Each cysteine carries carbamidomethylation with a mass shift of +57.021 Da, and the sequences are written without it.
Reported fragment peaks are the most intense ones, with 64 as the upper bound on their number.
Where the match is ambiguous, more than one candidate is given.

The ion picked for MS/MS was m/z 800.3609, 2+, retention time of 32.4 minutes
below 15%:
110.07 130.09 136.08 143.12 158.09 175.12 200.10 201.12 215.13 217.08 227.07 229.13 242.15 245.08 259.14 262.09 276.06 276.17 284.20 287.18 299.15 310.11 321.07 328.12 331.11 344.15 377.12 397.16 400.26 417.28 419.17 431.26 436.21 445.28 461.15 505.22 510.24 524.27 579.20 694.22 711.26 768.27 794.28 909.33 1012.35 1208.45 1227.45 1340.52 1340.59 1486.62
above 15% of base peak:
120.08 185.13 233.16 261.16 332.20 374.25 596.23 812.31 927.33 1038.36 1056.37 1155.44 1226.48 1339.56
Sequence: IFLAVEDTDCCTR, confident
Monoisotopic mass: 1598.7069 Da; Error: +0.2 ppm; Matched intensity: 86%; Bond coverage: 11 of 12; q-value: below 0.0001; Taxon: Oryctolagus cuniculus; Observed mass: 1598.707 Da; Residues whose order the peaks leave open: none
Annotated peaks: imm(F) at 120.08; y1-NH3 at 158.09; y1 at 175.12; internal LA at 185.13; internal DT at 217.08; a2 at 233.16; y2-NH3 at 259.14; b2 at 261.16; internal CT at 262.09; y2 at 276.17; internal LAV at 284.20; internal CC at 321.07; internal FLA at 332.20; b3 at 374.25; internal TDC at 377.12; y3-NH3 at 419.17; b4 at 445.28; internal EDTD at 461.15; y4-NH3 at 579.20; y4 at 596.23; y5 at 711.26; y6 at 812.31; y7-H2O at 909.33; y7 at 927.33; y8-H2O at 1038.36; y8 at 1056.37; y9 at 1155.44; y10-H2O at 1208.45; y10 at 1226.48; y11 at 1339.56; y12 at 1486.62

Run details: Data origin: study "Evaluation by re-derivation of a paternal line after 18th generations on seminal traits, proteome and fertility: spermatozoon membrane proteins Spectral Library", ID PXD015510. Species of origin: Oryctolagus cuniculus cuniculus. The study asks whether 18 generations of selection for daily growth in a paternal rabbit line changed seminal traits, seminal plasma and sperm proteome, and fertility, comparing two groups re-derived from vitrified embryos. This dataset is the spectral library for spermatozoon membrane proteins, built from a pool of all membrane samples. Sample conditions: strain: paternal line R; material: spermatozoa. The enzyme used for digestion was trypsin. Instrument | TripleTOF 5600.